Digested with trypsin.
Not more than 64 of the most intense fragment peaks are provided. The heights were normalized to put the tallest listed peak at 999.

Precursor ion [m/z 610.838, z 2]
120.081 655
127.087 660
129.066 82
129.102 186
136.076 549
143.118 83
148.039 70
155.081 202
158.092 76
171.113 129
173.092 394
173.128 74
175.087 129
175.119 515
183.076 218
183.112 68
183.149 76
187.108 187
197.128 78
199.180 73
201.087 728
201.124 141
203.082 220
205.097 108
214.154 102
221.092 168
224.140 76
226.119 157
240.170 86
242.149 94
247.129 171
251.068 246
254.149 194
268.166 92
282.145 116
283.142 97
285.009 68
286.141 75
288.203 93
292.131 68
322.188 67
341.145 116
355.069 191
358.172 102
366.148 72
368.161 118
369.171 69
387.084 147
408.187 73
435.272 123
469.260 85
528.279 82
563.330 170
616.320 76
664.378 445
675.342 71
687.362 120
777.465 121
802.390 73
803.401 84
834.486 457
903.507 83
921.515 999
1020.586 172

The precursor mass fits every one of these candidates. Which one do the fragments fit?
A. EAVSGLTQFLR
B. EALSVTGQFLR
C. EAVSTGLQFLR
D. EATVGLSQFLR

A

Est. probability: 99%
Peak annotations:
- 120.081: imm. F
- 143.118: int AV-CO
- 158.092: y1-NH3
- 171.113: int AV
- 173.092: a2
- 175.119: y1
- 183.076: b2-H2O
- 187.108: int VS
- 201.087: b2
- 282.145: b3-H2O
- 288.203: y2
- 435.272: y3
- 563.330: y4
- 664.378: y5
- 777.465: y6
- 834.486: y7
- 903.507: y8-H2O
- 921.515: y8
- 1020.586: y9